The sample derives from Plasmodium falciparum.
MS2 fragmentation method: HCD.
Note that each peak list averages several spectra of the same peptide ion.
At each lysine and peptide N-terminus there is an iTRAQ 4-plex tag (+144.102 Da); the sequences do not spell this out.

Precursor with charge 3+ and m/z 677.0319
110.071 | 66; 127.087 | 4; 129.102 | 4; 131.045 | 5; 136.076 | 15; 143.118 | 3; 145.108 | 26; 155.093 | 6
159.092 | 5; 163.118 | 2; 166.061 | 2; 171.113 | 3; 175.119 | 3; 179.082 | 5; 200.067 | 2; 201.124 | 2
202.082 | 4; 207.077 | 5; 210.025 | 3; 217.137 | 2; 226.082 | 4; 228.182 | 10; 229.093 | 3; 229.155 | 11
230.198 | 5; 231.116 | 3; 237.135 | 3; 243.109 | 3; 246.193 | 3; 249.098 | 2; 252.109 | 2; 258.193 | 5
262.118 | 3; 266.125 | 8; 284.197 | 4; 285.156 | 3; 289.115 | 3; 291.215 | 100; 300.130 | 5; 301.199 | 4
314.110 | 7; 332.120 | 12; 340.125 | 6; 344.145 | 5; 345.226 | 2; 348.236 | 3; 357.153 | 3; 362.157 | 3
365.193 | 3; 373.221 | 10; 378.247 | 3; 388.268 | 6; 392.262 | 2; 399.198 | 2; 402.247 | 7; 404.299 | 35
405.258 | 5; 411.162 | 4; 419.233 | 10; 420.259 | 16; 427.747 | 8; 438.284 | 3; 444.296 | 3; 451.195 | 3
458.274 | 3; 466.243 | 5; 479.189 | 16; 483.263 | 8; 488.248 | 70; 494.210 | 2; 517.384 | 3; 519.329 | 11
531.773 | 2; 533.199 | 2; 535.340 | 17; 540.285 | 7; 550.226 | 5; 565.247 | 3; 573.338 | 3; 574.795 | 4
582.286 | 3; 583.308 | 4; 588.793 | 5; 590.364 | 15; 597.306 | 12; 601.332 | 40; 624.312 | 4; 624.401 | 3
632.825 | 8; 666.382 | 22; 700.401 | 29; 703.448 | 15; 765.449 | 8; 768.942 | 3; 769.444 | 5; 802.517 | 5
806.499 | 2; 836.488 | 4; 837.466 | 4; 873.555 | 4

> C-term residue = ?
Lysine, symbol K.

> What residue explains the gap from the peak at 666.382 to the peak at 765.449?
The gap comes to 99.067. The residue that fits is valine (V), residue mass 99.068.

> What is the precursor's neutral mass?
2028.074 Da, which is the difference m/z − 1.00728 multiplied by 3.

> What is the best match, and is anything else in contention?
#1 LDDIVHQNNAVMMLK (prob. 0.99)

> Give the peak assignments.
110.071 → H immonium
143.118 → internal-AV-CO
145.108 → intact tag
171.113 → internal-AV
229.093 → internal-NN
230.198 → a1
231.116 → internal-VM
237.135 → internal-VH
243.109 → internal-QN
258.193 → b1
266.125 → internal-HQ
285.156 → internal-NAV
291.215 → y1
300.130 → internal-NNA
344.145 → internal-DDI
345.226 → a2
357.153 → internal-QNN
362.157 → internal-VMM
365.193 → internal-VHQ
373.221 → b2
399.198 → internal-NNAV
404.299 → y2
419.233 → b6(2+)
483.263 → b7(2+)
488.248 → b3
494.210 → internal-HQNN
531.773 → b8-NH3(2+)
535.340 → y3
540.285 → b8(2+)
573.338 → a4
588.793 → b9-NH3(2+)
597.306 → b9(2+)
601.332 → b4
624.312 → b10-NH3(2+)
632.825 → b10(2+)
666.382 → y4
700.401 → b5
765.449 → y5
836.488 → y6
837.466 → b6

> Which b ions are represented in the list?
b1, b2, b3, b4, b5, b6, b7, b8, b9 and b10.

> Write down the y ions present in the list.
y1, y2, y3, y4, y5 and y6.

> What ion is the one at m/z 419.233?
For m/z 419.233, the assignment is b6(2+): the first 6 residues (LDDIVH), charge 2+.